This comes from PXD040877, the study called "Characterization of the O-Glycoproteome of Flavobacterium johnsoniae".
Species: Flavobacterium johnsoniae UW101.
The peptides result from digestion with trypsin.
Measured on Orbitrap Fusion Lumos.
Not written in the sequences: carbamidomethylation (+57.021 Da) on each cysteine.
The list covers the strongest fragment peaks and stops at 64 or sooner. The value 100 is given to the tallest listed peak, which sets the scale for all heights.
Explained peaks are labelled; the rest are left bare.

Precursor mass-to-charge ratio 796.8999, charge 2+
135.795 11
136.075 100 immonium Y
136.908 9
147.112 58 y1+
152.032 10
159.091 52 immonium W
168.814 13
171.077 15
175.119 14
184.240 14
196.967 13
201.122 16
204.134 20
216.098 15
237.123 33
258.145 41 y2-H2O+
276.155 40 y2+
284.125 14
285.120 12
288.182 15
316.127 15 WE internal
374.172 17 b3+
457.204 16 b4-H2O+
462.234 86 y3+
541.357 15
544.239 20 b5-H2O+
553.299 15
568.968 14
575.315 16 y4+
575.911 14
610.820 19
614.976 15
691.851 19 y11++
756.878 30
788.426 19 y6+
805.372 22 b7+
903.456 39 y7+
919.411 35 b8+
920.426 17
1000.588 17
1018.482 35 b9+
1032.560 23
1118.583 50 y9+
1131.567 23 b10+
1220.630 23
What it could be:
  [Gln->pyro-Glu]-QVYTSKDNVIWEK - very high
Molecular formula: C73H109N17O23; Intensity explained: 62%; Measured neutral mass: 1591.785 Da; Order not fixed by the main ion series: Q1-V2, S5-K6